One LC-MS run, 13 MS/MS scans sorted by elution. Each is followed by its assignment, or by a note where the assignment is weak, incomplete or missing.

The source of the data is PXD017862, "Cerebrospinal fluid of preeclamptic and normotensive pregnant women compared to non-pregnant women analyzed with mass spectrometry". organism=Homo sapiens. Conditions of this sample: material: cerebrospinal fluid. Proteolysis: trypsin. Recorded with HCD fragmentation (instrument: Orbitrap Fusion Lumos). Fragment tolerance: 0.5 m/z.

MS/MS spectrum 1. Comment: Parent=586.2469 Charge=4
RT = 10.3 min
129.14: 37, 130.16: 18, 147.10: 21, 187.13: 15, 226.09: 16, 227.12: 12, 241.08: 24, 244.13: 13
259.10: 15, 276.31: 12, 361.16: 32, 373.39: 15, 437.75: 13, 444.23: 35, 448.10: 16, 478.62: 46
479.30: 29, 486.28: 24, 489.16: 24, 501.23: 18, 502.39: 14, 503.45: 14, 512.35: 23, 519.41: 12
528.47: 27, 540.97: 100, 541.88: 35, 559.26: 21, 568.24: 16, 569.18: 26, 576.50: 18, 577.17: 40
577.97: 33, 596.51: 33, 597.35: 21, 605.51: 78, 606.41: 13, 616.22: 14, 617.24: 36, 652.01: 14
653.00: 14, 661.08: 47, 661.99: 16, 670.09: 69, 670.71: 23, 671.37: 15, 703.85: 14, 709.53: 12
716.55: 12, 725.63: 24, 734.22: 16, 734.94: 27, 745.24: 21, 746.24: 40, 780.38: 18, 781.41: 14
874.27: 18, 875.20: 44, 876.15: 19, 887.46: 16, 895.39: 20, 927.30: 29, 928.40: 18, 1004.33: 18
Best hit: SQREDEEEEEGEN[+0.9840]YQKGER, 65%; alternatively SQREDEEEEEGENYQ[+0.9840]KGER, 10%; alternatively SQ[+0.9840]REDEEEEEGENYQKGER, 10%
Too few site-determining ions to place the modification firmly.
Fragment ions under the best match: 540.97 = y9++; 605.51 = y10++; 670.09 = y11++; 617.24 = y5; 361.16 = y3; 927.30 = b15++; 734.94 = y12++; 489.16 = y4; 745.24 = b6; 895.39 = y7; 501.23 = b4; 576.50 = y14+++; 874.27 = b7; 780.38 = y6; 373.39 = b6++; 616.22 = b5; 437.75 = b7++

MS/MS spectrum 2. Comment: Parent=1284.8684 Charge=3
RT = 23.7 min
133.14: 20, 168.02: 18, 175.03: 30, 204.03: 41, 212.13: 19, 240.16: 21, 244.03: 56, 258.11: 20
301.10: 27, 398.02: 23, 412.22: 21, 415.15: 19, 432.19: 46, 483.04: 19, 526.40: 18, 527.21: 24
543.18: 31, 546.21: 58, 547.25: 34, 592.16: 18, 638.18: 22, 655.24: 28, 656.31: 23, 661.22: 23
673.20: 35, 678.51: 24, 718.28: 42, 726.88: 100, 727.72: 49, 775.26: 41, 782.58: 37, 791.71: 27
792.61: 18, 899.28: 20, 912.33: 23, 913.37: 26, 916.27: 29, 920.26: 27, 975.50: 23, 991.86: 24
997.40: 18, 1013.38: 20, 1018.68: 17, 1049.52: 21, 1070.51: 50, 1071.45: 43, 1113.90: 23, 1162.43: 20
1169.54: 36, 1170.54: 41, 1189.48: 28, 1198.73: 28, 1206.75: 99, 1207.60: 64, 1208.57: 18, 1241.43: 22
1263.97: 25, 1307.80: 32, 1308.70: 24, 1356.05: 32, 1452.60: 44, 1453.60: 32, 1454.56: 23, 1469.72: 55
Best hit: DQGNQEQDPNISN[+0.9840]GEEEEEKEPGEVGTHNDNQER, 55%; alternatively DQGNQ[+0.9840]EQDPNISNGEEEEEKEPGEVGTHNDNQER, 25%
Too few site-determining ions to place the modification firmly.
Fragment ions under the best match: 726.88 = y13++; 1206.75 = y21++; 546.21 = y4; 244.03 = b2; 1469.72 = y26++; 1070.51 = y9; 432.19 = y3; 1452.60 = y13; 1071.45 = y9 isotope; 775.26 = y6; 1169.54 = y10; 1307.80 = y23++; 1453.60 = y13 isotope; 543.18 = b5; 175.03 = y1; 655.24 = b6-NH3; 301.10 = b3; 1263.97 = y22++; 678.51 = y12++; 1113.90 = y19++; 912.33 = y7; 975.50 = y17-H2O++; 661.22 = y5; 398.02 = b4-NH3; 1013.38 = y8; 415.15 = b4; 1018.68 = y27+++

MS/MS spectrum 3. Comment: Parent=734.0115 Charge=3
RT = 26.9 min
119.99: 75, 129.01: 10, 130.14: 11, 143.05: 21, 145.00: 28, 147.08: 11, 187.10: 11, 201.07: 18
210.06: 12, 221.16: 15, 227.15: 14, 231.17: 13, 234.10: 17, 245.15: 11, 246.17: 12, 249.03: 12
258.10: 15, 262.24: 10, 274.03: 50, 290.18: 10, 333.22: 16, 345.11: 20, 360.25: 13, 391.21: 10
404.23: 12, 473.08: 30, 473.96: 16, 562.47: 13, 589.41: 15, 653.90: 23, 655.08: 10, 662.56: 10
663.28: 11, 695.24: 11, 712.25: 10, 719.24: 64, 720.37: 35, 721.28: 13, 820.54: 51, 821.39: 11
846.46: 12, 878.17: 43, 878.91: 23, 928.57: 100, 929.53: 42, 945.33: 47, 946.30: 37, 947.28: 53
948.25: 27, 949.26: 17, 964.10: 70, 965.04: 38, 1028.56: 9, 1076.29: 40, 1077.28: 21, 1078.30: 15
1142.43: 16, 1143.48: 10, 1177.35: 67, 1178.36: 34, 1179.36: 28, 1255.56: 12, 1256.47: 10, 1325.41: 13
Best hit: SGEATDGARPQ[+0.9840]ALPEPMQESK, 75%
Fragment ions: 928.57 = y17++; 964.10 = y18++; 719.24 = y6; 820.54 = y15++; 274.03 = b3; 945.33 = y8; 878.17 = y16++; 720.37 = y6 isotope; 473.08 = y8++ or y4-H2O; 145.00 = b2; 345.11 = b4; 234.10 = y2; 1142.43 = b12; 360.25 = y6++; 846.46 = b17-H2O++; 246.17 = y4++ or a3; 1255.56 = b13; 147.08 = y1; 1143.48 = b12 isotope; 1256.47 = b13 isotope; 129.01 = y1-H2O; 1028.56 = y19++

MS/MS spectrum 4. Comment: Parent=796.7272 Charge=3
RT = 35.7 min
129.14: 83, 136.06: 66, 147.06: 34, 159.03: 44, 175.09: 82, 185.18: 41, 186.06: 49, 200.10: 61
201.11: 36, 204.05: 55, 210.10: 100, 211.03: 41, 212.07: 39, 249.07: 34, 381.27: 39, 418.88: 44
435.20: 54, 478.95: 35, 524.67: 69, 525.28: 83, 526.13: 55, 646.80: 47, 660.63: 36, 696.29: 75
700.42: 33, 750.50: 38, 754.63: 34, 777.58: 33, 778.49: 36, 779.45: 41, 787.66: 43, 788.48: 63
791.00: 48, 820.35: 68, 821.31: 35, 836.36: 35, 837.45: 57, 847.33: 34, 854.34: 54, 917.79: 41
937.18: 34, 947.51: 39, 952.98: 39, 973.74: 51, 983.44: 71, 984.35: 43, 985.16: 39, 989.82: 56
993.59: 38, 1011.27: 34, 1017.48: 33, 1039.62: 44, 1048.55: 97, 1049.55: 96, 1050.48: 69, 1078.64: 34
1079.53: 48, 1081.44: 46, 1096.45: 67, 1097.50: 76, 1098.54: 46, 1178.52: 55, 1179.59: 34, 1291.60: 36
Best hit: unidentified

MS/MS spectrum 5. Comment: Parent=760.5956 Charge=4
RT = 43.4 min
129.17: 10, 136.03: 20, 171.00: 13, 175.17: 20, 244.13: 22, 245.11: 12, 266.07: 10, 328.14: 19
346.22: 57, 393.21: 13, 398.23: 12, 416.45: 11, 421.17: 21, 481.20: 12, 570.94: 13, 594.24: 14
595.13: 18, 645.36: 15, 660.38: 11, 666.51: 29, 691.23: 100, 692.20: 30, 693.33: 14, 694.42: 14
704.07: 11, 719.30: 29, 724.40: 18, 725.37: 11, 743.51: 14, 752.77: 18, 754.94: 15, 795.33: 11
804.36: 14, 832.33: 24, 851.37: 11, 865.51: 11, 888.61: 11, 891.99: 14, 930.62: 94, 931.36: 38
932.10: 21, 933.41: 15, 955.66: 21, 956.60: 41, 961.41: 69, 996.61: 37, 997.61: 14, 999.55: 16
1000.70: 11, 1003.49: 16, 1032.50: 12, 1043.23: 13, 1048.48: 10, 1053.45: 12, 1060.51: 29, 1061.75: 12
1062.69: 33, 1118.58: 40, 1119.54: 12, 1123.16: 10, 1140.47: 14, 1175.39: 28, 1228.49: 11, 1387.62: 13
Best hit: HQEAQ[+0.9840]EAC[+57.0215]SSQGLILHGSGMLLPC[+57.0215]GSDR, 85%; alternatively HQ[+0.9840]EAQEAC[+57.0215]SSQGLILHGSGMLLPC[+57.0215]GSDR, 5%
Too few site-determining ions to place the modification firmly.
Error: -3.7 ppm
Share of listed intensity explained: 37%
Order taken from the database: H1-Q2, E3-E6, S10-Q11, G12-G19, M20-L21, C24-G25, S26-D27
Fragment ions under the best match: 691.23 = y6; 346.22 = y6++; 1118.58 = b21++; 996.61 = b19++; 692.20 = y6 isotope; 1175.39 = b22++; 175.17 = y1; 595.13 = b5 or y17+++; 724.40 = b6; 999.55 = y19++; 594.24 = y5; 891.99 = y17++; 804.36 = y7; 1387.62 = y26++; 1043.23 = y20++; 398.23 = b7++; 888.61 = b25+++; 725.37 = b6 isotope; 795.33 = b7; 1048.48 = y9; 266.07 = b2; 1123.16 = y21++

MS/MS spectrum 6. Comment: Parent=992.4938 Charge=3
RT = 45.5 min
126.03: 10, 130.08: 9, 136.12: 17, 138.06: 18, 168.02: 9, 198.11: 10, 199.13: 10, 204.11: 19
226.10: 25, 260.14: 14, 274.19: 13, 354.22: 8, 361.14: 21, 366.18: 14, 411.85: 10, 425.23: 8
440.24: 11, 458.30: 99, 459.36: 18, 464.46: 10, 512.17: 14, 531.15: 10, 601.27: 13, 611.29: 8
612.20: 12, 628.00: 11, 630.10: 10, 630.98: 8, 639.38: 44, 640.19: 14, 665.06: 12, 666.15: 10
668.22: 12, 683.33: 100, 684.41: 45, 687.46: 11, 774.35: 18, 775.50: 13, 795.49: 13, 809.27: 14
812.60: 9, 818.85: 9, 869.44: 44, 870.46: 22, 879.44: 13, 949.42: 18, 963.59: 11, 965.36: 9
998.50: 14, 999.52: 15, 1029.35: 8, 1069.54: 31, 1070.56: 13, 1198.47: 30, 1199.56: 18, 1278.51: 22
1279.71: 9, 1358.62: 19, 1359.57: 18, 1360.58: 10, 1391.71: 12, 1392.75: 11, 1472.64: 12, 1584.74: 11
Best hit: KPQSAVYSTGSN[+0.9840]GILLC[+57.0215]EAEGEPQPTIK, 60%; alternatively KPQ[+0.9840]SAVYSTGSNGILLC[+57.0215]EAEGEPQPTIK, 25%
Too few site-determining ions to place the modification firmly.
Fragment ions under the best match: 683.33 = y6; 458.30 = y4; 684.41 = y6 isotope; 869.44 = y8; 1069.54 = y10; 1198.47 = y11; 226.10 = b2; 1278.51 = b13; 870.46 = y8 isotope; 361.14 = y3; 1358.62 = y12; 1359.57 = y12 isotope; 1199.56 = y11 isotope; 774.35 = b7; 459.36 = y4 isotope; 136.12 = immonium Y; 998.50 = y9; 809.27 = b16++; 260.14 = y2; 512.17 = b5; 1070.56 = y10 isotope; 1391.71 = b14; 1392.75 = b14 isotope; 440.24 = y4-H2O; 687.46 = b14-H2O++; 1584.74 = y14; 198.11 = a2; 1279.71 = b13 isotope; 130.08 = y1-NH3; 354.22 = b3; 611.29 = b6

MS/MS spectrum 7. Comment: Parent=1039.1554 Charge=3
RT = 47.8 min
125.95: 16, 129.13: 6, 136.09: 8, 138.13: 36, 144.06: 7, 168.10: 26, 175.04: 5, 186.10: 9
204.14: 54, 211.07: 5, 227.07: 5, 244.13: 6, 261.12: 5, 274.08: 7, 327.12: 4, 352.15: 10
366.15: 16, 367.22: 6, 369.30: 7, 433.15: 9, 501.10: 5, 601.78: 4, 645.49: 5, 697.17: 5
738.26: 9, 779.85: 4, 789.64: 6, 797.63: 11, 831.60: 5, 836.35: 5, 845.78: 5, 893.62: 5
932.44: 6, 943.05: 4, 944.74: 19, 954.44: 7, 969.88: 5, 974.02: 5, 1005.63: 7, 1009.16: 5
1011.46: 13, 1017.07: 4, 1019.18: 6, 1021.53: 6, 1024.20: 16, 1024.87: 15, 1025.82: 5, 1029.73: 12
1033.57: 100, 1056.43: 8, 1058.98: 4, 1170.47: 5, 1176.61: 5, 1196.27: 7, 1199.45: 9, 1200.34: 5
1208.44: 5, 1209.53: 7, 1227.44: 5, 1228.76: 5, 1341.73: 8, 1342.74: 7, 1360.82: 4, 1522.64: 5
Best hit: RFEPC[+57.0215]SSSYLPLRPSEGFPN[+0.9840]YC[+57.0215]TPPR, 15%; alternatively RFEPC[+57.0215]SSSYLPLRPSEGFPNYC[+57.0215]TPPR isolated at M+1, 10%
Either deamidation, or the instrument picked a heavier isotope.
Fragment ions under the best match: 1033.57 = p-H2O+++; 944.74 = y16++ or b16-H2O++; 797.63 = b13++; 352.15 = y3-NH3; 1199.45 = a10; 433.15 = b3; 136.09 = immonium Y; 369.30 = y3; 1005.63 = y8; 129.13 = a1; 1522.64 = y13; 175.04 = y1; 1227.44 = b10

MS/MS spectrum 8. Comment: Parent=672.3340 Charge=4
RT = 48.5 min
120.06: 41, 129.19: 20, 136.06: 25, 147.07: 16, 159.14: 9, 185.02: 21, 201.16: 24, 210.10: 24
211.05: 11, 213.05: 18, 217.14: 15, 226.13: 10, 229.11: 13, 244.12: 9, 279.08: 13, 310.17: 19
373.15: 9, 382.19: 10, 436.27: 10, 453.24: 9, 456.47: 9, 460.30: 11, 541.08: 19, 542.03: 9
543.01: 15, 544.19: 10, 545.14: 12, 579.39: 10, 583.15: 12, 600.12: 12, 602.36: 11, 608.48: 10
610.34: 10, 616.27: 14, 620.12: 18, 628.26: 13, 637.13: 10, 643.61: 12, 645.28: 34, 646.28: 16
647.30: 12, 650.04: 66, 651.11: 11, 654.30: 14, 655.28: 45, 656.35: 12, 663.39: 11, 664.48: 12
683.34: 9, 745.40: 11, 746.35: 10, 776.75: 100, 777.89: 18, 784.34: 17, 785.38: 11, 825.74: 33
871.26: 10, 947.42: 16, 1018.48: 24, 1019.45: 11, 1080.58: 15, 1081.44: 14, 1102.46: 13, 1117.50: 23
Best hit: DEQSGGGNVSSTLLKQHLSLEPC[+57.0215]TK isolated at M+1, 35%; alternatively DEQSGGGN[+0.9840]VSSTLLKQHLSLEPC[+57.0215]TK, 15%
Either deamidation, or the instrument picked a heavier isotope.
Fragment ions under the best match: 1018.48 = b11; 784.34 = y13++; 147.07 = y1; 947.42 = y8; 217.14 = a2; 616.27 = y5-H2O; 664.48 = b14-H2O++; 460.30 = b4; 1019.45 = b11 isotope; 745.40 = b8; 373.15 = b3

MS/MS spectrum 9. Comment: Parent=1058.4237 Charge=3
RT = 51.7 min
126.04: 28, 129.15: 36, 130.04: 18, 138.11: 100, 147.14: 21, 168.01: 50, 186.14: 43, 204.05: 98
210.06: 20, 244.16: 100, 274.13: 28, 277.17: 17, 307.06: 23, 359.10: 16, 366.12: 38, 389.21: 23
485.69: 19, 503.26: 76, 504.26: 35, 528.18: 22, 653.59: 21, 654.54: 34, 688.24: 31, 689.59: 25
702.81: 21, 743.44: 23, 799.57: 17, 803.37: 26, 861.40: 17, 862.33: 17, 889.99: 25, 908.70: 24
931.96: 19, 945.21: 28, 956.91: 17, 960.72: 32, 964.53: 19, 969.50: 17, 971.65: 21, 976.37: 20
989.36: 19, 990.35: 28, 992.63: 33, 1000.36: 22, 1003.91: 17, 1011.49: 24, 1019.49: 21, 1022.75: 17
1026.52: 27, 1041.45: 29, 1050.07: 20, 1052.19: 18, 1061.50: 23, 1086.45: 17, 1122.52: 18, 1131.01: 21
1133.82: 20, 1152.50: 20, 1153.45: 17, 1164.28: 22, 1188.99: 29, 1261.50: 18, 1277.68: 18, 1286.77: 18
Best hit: EATC[+57.0215]DHFMC[+57.0215]LQ[+0.9840]QGSEC[+57.0215]DIWDGQPVC[+57.0215]K isolated at M+1, 55%; alternatively EATC[+57.0215]DHFMC[+57.0215]LQQ[+0.9840]GSEC[+57.0215]DIWDGQPVC[+57.0215]K isolated at M+1, 35%
Fragment ions under the best match: 204.05 = y3++; 503.26 = y4; 129.15 = y1-H2O; 688.24 = y6; 274.13 = a3; 803.37 = y7; 689.59 = y11++; 389.21 = y3-NH3; 307.06 = y2; 147.14 = y1; 1152.50 = b9; 989.36 = y8; 1052.19 = p-H2O+++; 969.50 = b16-H2O++; 1153.45 = b9 isotope; 861.40 = b7

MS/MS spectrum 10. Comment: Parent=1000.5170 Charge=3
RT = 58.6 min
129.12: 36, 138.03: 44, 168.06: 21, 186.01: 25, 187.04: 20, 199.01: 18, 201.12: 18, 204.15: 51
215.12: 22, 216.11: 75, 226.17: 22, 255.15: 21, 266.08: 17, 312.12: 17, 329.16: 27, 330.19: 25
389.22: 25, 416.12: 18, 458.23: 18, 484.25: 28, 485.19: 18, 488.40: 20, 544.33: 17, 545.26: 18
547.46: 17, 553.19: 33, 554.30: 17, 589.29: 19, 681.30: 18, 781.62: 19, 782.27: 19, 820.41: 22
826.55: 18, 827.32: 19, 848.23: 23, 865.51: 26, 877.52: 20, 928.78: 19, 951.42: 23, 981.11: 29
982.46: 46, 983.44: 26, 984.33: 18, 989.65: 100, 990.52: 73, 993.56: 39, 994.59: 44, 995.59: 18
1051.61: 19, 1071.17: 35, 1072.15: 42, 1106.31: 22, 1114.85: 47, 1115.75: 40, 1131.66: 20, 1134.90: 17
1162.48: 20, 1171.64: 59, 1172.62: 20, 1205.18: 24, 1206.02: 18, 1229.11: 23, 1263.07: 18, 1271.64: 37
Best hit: TNLESILSYPKDFTC[+57.0215]VHQ[+0.9840]ALKGFTTK, 55%; alternatively TNLESILSYPKDFTC[+57.0215]VHQALKGFTTK isolated at M+1, 30%
Either deamidation, or the instrument picked a heavier isotope.
Fragment ions under the best match: 216.11 = b2; 1171.64 = y20++; 1114.85 = y19++; 994.59 = y9; 993.56 = a9; 1271.64 = y22++; 129.12 = y1-H2O; 553.19 = y5; 981.11 = y17-H2O++; 329.16 = b3; 865.51 = y8; 848.23 = y22+++; 820.41 = y14++; 1131.66 = y10; 877.52 = y15++; 781.62 = y20+++; 458.23 = b4; 545.26 = b5; 681.30 = y6 or b12++; 995.59 = y9 isotope; 312.12 = b3-NH3

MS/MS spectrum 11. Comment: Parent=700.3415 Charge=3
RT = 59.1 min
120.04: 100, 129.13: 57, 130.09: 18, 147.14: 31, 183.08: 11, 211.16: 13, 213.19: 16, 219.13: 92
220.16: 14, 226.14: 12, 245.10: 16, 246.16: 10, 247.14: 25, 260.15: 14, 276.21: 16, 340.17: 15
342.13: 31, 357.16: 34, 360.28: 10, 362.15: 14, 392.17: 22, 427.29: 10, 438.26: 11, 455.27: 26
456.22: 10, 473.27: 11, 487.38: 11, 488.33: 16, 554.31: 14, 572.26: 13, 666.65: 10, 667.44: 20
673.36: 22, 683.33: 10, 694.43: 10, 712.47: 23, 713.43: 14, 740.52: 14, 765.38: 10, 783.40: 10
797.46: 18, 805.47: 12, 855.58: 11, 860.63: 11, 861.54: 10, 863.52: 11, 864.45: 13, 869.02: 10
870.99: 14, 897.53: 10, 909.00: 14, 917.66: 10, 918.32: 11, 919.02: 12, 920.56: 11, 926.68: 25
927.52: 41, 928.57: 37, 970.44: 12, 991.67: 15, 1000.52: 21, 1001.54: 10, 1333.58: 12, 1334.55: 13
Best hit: QMETEEARLRHEVQDAR isolated at M+1, 40%; alternatively LEDDFDEYIMVIENIIK, 30%
The evidence is split between these peptides.
Fragment ions under the best match: 488.33 = b8++; 245.10 = y4++; 260.15 = b2; 740.52 = y12++; 860.63 = b14-H2O++; 855.58 = y14++

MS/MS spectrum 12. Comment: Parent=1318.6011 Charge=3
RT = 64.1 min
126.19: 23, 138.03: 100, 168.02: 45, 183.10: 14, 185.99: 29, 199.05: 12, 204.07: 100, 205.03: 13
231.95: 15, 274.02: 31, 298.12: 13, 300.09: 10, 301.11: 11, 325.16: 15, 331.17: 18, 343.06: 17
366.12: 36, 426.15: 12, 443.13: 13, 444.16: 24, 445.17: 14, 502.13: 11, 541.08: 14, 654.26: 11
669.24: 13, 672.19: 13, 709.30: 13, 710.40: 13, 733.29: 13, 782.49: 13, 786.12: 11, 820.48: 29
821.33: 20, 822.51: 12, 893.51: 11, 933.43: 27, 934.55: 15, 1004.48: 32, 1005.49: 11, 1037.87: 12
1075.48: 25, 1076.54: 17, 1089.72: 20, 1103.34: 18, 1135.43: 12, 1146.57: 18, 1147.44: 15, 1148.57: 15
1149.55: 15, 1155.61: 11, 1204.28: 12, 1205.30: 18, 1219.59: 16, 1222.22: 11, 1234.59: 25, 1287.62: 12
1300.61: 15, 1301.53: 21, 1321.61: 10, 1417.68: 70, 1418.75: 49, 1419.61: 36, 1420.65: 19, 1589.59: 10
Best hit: SGSETPLPETDLAHC[+57.0215]FYSGTVN[+0.9840]GDPSSAAALSLC[+57.0215]EGVR, 50%
Fragment ions: 138.03 = y2++; 204.07 = a3; 1417.68 = y14; 1418.75 = y14 isotope; 1004.48 = y9; 274.02 = y2; 820.48 = y7; 933.43 = y8; 1075.48 = y10; 444.16 = b5-H2O; 1146.57 = y11; 331.17 = y3; 343.06 = b4-H2O; 1076.54 = y10 isotope; 1147.44 = y11 isotope; 934.55 = y8 isotope; 709.30 = y14++ or b14-H2O++; 672.19 = b7; 733.29 = y6; 654.26 = b7-H2O; 1005.49 = y9 isotope; 1589.59 = y16

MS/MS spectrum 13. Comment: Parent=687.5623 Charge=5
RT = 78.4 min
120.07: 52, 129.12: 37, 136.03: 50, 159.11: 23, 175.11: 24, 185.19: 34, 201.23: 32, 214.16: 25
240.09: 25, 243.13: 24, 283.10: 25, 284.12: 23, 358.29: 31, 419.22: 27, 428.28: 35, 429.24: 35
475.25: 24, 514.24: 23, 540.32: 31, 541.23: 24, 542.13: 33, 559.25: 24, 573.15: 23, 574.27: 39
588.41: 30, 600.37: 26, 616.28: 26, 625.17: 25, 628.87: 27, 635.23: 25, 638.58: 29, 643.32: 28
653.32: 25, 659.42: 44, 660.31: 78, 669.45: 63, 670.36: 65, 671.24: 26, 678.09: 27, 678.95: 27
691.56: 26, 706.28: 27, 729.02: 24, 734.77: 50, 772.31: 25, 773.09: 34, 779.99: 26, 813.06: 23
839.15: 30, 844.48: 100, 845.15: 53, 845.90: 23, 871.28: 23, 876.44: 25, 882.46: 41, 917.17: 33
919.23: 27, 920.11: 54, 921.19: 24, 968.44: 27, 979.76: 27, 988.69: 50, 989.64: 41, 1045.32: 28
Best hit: STDDLEQISELLIHTLNQNSVHFELKPGVR isolated at M+1, 98%
Share of listed intensity explained: 27%
Order taken from the database: S1-D4, L5-Q7, I8-L11, T15-L16, N17-E24, L25-K26, P27-V29
Fragment ions: 669.45 = y6; 920.11 = y16++; 120.07 = immonium F; 988.69 = y17++; 734.77 = y19+++; 659.42 = y17+++; 882.46 = y23+++; 428.28 = y4; 1045.32 = y18++; 643.32 = b6-H2O; 419.22 = b4; 772.31 = b7-NH3; 175.11 = y1; 813.06 = y14++; 514.24 = b5-H2O